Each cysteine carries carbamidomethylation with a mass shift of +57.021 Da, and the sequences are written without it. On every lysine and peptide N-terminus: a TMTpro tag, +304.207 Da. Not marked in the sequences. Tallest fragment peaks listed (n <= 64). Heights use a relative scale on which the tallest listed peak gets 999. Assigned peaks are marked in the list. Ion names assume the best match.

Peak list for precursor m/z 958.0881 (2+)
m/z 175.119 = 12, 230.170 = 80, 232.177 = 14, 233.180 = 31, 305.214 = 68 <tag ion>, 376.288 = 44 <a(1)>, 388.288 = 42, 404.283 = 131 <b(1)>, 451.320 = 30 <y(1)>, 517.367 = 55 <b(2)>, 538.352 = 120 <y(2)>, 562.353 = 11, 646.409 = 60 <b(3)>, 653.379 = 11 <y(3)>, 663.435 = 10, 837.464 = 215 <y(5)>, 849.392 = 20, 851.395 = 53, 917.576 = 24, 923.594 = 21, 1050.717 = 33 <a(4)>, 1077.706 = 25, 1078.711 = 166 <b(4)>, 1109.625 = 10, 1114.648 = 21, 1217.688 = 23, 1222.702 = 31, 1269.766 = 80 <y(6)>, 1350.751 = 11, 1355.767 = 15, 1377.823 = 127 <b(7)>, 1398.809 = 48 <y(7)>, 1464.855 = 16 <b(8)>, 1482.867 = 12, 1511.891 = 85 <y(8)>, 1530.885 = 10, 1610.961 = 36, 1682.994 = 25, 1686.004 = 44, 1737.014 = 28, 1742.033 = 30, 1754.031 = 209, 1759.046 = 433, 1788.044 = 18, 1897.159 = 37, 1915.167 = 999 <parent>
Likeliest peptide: VIEKPSDSK [secure]
Modified residues: only the fixed ones
Precursor error: +0.5 ppm
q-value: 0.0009
Protein: Presequence protease, mitochondrial (PITRM1, A0A9F5J351)
Protein positions: 721-729
Cleavage: one end was not made by the enzyme

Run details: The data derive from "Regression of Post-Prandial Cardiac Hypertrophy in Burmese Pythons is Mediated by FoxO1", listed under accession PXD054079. The biological source of the sample is Python bivittatus. Experimental condition: material: heart ventricle tissue; mixed: pooled feeding timepoints (TMT multiplex). Digestion was done with trypsin. The peptides were measured on Q Exactive HF-X. Fragment m/z values are singly charged equivalents where a charge could be assigned, and as recorded otherwise.